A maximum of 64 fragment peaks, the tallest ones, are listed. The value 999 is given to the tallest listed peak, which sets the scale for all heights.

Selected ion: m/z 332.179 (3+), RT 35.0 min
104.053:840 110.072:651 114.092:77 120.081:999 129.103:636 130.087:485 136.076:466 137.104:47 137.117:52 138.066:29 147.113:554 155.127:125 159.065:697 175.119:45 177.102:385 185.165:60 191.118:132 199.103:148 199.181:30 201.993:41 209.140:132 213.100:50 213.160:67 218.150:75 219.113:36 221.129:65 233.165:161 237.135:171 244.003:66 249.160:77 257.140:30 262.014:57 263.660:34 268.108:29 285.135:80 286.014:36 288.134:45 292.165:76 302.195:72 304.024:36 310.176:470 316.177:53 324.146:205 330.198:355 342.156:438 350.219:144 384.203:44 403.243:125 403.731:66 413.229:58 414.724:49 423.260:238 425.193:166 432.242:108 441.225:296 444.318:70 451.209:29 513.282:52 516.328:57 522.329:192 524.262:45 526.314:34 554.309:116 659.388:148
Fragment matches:
147.11 y1 +K
310.18 y2 +Y
423.26 y3 +I
522.33 y4 +V
659.39 y5 +H
330.20 y5 2+
403.73 y6 2+ +F
432.24 y7 2+ +G
129.10 y1-H2O
130.09 y1-NH3
292.17 y2-H2O
185.17 internal VI-CO
209.14 internal HV-CO
213.16 internal VI
237.14 internal HV
257.14 internal FH-CO
285.14 internal FH
342.16 internal GFH
350.22 internal HVI
384.20 internal FHV
441.23 internal GFHV
513.28 internal HVIY
104.05 imm M
110.07 imm H
120.08 imm F
136.08 imm Y
Likeliest peptide: MGFHVIYK 99%
Modified residues: none | Molecular formula: C48H71N11O10S | Share of listed intensity explained: 68% | Bonds covered: 7 of 7 | Organism: Homo sapiens | Measured neutral mass: 993.515 Da | Residues whose order the peaks leave open: none

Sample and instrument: Species of origin: Homo sapiens. Sample conditions: strain: HEK293; material: cells; method: SILAC labelling; fraction: 13. Proteolysis was carried out with trypsin. Fragmentation type: HCD.